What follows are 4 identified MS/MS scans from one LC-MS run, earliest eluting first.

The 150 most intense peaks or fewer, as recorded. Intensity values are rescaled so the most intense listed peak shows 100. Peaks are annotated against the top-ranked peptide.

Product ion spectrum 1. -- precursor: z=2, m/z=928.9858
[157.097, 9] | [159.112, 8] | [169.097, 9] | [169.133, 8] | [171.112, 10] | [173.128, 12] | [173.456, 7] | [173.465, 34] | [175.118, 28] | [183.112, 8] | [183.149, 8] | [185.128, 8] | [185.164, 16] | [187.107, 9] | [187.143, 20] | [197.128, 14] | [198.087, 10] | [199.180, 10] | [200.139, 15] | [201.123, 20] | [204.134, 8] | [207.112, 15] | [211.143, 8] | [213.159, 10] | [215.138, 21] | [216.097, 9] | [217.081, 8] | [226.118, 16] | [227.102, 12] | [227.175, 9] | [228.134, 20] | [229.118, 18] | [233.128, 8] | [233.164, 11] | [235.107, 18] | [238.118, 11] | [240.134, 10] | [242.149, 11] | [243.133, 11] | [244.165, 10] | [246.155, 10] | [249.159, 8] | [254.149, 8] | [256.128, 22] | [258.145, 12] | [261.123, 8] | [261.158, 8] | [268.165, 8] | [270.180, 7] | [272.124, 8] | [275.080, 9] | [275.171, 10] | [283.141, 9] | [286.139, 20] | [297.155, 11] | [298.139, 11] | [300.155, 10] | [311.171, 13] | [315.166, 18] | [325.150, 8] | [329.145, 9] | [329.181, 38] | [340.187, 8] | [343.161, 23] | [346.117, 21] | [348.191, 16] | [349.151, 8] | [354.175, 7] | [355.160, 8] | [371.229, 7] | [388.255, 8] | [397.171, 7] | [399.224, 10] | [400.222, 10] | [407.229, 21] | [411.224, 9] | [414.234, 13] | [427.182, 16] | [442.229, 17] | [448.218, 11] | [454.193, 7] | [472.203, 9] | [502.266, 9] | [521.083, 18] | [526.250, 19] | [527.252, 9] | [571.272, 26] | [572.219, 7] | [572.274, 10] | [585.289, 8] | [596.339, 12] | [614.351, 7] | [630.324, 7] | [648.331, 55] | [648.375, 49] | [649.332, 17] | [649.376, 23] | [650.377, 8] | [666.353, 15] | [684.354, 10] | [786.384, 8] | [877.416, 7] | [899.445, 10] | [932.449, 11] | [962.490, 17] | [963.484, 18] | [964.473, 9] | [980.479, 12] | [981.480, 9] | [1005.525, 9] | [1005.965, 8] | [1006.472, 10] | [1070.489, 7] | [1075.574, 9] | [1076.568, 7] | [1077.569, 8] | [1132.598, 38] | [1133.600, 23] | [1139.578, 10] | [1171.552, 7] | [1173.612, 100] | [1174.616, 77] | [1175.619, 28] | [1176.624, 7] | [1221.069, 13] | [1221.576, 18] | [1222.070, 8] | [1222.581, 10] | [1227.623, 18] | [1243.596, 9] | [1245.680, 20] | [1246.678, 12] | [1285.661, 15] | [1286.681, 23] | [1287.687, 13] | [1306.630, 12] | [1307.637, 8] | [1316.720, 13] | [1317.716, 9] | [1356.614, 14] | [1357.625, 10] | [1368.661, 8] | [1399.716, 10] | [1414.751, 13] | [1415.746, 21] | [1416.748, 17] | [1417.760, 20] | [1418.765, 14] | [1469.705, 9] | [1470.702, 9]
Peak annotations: 258.145 a3 | 270.180 internal-LGV | 275.171 y2 | 286.139 b3 | 298.139 internal-PAE | 315.166 a4 | 325.150 b4-H2O | 340.187 internal-EIP | 343.161 b4 | 371.229 y3-NH3 | 388.255 y3 | 399.224 internal-LGVE | 411.224 internal-EIPA | 414.234 a5 | 427.182 internal-PAEE | 442.229 b5 | 502.266 internal-PYLQ | 526.250 internal-PAEEV | 527.252 internal-PAEEV iso1 | 571.272 b6 | 572.274 b6 iso1 | 648.375 y5 | 649.376 y5 iso1 | 650.377 y5 iso2 | 684.354 b7 | 963.484 b10-H2O | 1005.525 y8 | 1173.612 y10 | 1174.616 y10 iso1 | 1175.619 y10 iso2 | 1176.624 y10 iso3 | 1415.746 y12 | 1416.748 y12 iso1 | 1417.760 y12 iso2 | 1418.765 y12 iso3 | 1469.705 b14 | 1470.702 b14 iso1
Plausible peptides:
* GDLGVEIPAEEVPYLQK, very high
Error: +0.2 ppm
Bond coverage: 9 of 16
Observed mass: 1855.957 Da

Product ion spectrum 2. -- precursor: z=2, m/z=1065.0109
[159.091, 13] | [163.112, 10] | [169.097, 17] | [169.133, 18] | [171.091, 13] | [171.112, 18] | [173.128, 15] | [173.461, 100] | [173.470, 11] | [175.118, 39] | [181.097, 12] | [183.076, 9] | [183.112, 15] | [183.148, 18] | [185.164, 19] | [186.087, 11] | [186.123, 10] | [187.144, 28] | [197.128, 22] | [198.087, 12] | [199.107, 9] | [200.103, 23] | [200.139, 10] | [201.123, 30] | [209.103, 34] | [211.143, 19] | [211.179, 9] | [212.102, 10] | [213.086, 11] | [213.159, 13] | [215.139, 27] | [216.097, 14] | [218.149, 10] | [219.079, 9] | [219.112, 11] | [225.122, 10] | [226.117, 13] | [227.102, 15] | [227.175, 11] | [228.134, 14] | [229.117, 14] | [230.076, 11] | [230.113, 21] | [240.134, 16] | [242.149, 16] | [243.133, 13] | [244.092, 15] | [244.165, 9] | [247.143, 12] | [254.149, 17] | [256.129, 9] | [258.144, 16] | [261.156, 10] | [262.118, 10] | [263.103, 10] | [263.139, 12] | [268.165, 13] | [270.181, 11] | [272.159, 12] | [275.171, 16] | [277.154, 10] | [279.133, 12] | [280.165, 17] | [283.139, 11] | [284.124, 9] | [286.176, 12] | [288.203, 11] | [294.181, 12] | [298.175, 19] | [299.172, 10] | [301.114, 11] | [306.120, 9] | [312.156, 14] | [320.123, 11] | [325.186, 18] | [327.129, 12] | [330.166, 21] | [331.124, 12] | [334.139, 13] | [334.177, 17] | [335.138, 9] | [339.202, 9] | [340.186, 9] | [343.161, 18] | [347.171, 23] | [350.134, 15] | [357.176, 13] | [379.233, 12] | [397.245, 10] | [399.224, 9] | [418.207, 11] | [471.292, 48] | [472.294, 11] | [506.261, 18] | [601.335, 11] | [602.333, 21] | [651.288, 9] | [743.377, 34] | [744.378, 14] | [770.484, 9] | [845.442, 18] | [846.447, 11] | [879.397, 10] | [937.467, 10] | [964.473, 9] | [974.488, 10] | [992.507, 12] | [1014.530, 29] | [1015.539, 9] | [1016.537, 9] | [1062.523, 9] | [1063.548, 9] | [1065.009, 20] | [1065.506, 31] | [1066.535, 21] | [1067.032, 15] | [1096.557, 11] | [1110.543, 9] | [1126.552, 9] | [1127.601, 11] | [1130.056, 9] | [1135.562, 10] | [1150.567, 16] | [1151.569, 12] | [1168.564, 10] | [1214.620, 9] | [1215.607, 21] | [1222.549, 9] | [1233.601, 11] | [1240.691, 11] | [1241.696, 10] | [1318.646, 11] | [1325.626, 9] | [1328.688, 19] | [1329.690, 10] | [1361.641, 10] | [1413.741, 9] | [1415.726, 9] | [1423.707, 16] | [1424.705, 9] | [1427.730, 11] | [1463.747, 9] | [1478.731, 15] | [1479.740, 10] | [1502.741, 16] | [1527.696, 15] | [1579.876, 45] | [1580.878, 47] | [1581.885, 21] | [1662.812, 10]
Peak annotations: 200.139 y2-H2O | 201.123 y2-NH3 | 209.103 b2 | 218.149 y2 | 258.144 y3-NH3 | 275.171 y3 | 306.120 b3-H2O | 471.292 y5 | 472.294 y5 iso1 | 602.333 y6 | 651.288 b6 | 879.397 b8 | 1065.009 p(2+) | 1065.506 p(2+) iso1 | 1233.601 y11-NH3 | 1478.731 y13 | 1479.740 y13 iso1 | 1527.696 b13
Plausible peptides:
* HADNNVDIQEFMIMPVGAK, high
Error: -0.4 ppm
Bond coverage: 7 of 18
Observed mass: 2128.007 Da

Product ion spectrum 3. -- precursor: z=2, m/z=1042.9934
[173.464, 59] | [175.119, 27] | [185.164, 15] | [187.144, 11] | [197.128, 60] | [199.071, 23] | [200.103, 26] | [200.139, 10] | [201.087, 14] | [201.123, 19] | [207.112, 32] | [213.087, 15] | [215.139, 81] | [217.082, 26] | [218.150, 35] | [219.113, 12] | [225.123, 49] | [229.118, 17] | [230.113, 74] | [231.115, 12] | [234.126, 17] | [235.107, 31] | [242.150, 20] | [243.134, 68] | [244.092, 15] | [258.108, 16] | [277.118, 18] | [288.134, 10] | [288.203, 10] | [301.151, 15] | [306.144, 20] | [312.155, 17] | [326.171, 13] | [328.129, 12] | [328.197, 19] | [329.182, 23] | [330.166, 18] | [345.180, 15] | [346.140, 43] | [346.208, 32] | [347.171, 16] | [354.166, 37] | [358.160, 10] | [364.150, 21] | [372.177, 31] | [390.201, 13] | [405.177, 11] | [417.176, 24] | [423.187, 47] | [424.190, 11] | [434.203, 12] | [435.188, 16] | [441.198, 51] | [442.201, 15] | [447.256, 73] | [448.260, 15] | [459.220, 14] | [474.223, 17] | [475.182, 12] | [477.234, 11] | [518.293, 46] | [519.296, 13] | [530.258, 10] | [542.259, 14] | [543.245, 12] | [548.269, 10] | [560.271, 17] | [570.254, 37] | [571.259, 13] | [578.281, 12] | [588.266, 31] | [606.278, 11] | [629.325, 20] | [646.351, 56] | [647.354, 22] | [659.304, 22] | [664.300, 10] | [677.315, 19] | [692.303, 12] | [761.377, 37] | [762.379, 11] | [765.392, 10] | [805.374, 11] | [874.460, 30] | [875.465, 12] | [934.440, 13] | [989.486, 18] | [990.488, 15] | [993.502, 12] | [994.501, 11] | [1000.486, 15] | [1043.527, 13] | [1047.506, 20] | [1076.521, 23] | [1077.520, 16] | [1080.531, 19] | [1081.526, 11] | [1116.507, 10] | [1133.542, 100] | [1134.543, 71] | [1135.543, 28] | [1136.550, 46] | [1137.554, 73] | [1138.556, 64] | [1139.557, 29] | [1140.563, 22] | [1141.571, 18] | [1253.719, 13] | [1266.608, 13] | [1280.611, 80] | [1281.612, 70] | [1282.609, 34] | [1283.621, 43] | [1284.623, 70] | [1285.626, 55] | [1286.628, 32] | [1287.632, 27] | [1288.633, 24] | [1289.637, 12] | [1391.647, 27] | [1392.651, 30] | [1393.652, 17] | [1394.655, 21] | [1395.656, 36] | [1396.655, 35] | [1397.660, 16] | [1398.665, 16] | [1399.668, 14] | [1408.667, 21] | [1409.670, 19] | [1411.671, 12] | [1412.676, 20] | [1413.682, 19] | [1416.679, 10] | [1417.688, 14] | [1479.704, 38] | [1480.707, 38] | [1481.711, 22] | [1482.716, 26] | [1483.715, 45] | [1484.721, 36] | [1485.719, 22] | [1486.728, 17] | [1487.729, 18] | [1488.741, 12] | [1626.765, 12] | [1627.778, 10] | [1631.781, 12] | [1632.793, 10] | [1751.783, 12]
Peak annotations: 199.071 internal-ES-H2O | 200.103 internal-AQ | 200.139 y2-H2O | 201.123 y2-NH3 | 207.112 internal-SF-CO | 215.139 a2 | 217.082 internal-ES | 218.150 y2 | 219.113 internal-FA | 225.123 b2-H2O | 229.118 internal-DL | 230.113 internal-TQ | 231.115 internal-TQ iso1 | 235.107 internal-SF | 243.134 b2 | 244.092 internal-DQ | 288.134 internal-SFA-H2O | 301.151 internal-QAT | 306.144 internal-SFA | 312.155 internal-LES-H2O | 328.197 y3-H2O | 329.182 y3-NH3 | 330.166 internal-LES | 346.140 internal-ESF-H2O | 346.208 y3 | 347.171 internal-FAQ | 354.166 b3-H2O | 364.150 internal-ESF | 372.177 b3 | 434.203 internal-SFAQ | 435.188 internal-ESFA | 441.198 b4-H2O | 442.201 b4-H2O iso1 | 447.256 y4 | 448.260 y4 iso1 | 477.234 internal-LESF | 518.293 y5 | 519.296 y5 iso1 | 578.281 a5 | 588.266 b5-H2O | 606.278 b5 | 629.325 y6-NH3 | 646.351 y6 | 647.354 y6 iso1 | 659.304 b6-H2O | 677.315 b6 | 761.377 y7 | 762.379 y7 iso1 | 805.374 b7 | 874.460 y8 | 875.465 y8 iso1 | 989.486 y9 | 990.488 y9 iso1 | 1076.521 y10 | 1077.520 y10 iso1 | 1116.507 y11-NH3 | 1133.542 y11 | 1134.543 y11 iso1 | 1135.543 y11 iso2 | 1280.611 y12 | 1281.612 y12 iso1 | 1282.609 y12 iso2 | 1283.621 y12 iso3 | 1391.647 y13-NH3 | 1392.651 y13-NH3 iso1 | 1393.652 y13-NH3 iso2 | 1394.655 y13-NH3 iso3 | 1408.667 y13 | 1409.670 y13 iso1 | 1479.704 y14 | 1480.707 y14 iso1 | 1481.711 y14 iso2 | 1482.716 y14 iso3 | 1626.765 y15 | 1627.778 y15 iso1
Plausible peptides:
* ELESFAQFGSDLDQATQAK, very high
Error: +1.2 ppm
Bond coverage: 16 of 18
Observed mass: 2083.972 Da

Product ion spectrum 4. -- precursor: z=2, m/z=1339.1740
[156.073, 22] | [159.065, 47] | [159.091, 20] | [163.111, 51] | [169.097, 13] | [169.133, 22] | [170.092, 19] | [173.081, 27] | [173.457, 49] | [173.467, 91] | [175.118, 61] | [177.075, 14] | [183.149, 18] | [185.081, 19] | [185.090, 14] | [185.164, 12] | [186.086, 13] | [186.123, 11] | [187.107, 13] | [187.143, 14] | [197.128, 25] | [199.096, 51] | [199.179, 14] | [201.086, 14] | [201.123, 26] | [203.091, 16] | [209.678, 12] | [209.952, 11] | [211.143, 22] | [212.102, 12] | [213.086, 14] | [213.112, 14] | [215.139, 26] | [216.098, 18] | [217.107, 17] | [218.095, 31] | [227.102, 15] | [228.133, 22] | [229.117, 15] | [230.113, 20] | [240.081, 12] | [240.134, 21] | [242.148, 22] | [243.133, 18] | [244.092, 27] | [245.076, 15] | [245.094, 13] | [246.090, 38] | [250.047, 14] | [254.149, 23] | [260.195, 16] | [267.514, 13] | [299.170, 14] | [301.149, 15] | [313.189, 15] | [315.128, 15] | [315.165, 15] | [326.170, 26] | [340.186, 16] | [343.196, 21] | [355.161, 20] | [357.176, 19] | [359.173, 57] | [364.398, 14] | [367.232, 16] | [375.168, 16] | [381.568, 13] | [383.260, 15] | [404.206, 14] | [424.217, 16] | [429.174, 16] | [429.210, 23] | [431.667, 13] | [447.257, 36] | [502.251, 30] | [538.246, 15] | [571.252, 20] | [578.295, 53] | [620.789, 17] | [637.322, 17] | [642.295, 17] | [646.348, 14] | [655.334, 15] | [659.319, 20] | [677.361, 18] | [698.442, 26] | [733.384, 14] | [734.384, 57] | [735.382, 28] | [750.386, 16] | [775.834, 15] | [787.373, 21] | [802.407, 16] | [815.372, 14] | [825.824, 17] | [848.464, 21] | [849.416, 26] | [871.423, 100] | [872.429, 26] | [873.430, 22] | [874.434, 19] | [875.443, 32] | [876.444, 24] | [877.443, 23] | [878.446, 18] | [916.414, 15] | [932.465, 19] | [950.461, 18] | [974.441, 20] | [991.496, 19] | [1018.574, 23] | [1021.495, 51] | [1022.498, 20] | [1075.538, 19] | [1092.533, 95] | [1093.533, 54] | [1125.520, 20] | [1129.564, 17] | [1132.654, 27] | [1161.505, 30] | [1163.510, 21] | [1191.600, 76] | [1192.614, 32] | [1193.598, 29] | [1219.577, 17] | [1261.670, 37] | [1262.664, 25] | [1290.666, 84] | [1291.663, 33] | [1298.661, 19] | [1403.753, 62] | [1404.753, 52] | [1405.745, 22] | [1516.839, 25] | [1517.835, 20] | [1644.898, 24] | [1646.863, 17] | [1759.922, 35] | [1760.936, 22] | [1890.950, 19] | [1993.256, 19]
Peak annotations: 212.102 internal-TGA-H2O | 218.095 a2 | 230.113 internal-TGA | 242.148 internal-GAI | 244.092 internal-DGA | 246.090 b2 | 301.149 internal-AQT | 343.196 internal-ITGA | 357.176 internal-DGAI | 359.173 b3 | 447.257 y4 | 571.252 b6-NH3 | 578.295 y5 | 637.322 y13-NH3(2+) | 642.295 b7-NH3 | 659.319 b7 | 677.361 y6 | 734.384 y7 | 735.382 y7 iso1 | 787.373 b8 | 849.416 y8 | 950.461 y9 | 1021.495 y10 | 1022.498 y10 iso1 | 1092.533 y11 | 1093.533 y11 iso1 | 1161.505 b12 | 1191.600 y12 | 1290.666 y13 | 1291.663 y13 iso1 | 1403.753 y14 | 1404.753 y14 iso1 | 1405.745 y14 iso2 | 1516.839 y15 | 1517.835 y15 iso1 | 1644.898 y17 | 1759.922 y18 | 1760.936 y18 iso1 | 1890.950 y19
Plausible peptides:
* NMITGAAQMDGAILVVAATDGVMAQTK, very high
Error: +1.8 ppm
Bond coverage: 18 of 26
Observed mass: 2676.333 Da

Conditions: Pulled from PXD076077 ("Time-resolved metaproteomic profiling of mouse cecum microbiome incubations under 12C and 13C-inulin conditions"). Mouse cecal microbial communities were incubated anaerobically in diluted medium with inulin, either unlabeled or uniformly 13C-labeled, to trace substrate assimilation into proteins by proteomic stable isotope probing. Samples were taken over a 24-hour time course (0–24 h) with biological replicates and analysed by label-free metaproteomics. Enzymatic digestion was performed using trypsin. MS2 spectra: HCD, acquired on Orbitrap Fusion.